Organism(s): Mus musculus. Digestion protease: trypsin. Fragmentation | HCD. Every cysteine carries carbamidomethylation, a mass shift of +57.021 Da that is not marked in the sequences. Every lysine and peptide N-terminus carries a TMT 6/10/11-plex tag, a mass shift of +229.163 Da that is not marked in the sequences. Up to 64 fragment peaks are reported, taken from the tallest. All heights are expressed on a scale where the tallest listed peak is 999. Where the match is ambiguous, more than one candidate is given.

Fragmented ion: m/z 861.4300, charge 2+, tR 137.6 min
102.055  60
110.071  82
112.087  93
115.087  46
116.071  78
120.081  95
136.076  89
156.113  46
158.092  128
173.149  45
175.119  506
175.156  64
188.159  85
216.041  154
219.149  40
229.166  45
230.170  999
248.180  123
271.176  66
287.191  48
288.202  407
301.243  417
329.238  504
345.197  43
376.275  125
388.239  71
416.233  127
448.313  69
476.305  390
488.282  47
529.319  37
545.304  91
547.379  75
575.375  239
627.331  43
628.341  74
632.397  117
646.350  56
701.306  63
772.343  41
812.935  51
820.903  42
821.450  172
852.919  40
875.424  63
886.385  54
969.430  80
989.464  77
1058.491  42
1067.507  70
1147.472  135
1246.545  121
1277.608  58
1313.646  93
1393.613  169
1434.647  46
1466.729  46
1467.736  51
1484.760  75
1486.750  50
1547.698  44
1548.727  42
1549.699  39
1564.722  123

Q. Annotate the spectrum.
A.
ion	m/z
y1 +R	175.119
y2 +L	288.202
y4 +AE	488.282
y5 +G	545.304
y6 +T	646.350
y10	1147.472
y11 +V	1246.545
y12 +F	1393.613
b1 +V	329.238
b2 +F	476.305
b3 +V	575.375
b4 +G	632.397
b5 +Y[Phospho]	875.424
b6 +N	989.464
b11	1434.647
y1-NH3	158.092
y2-NH3	271.176
y6-H2O	628.341
b7-H2O	1058.491
a1	301.243
a2	448.313
a3	547.379
parent-NH3^2	852.919
imm E	102.055
imm R-NH3	112.087
imm F	120.081
imm Y	136.076
imm Y(ph)	216.041
tag ion	230.170

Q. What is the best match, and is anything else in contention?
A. VFVGY[Phospho]NSTGAELR (high)

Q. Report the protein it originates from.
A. Synaptotagmin-1 (Syt1, P46096), residues 376 to 388.

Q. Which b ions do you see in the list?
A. b1, b2, b3, b4, b5, b6 and b11.

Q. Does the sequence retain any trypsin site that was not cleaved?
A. None were missed.

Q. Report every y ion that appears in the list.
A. y1, y2, y4, y5, y6, y10, y11 and y12.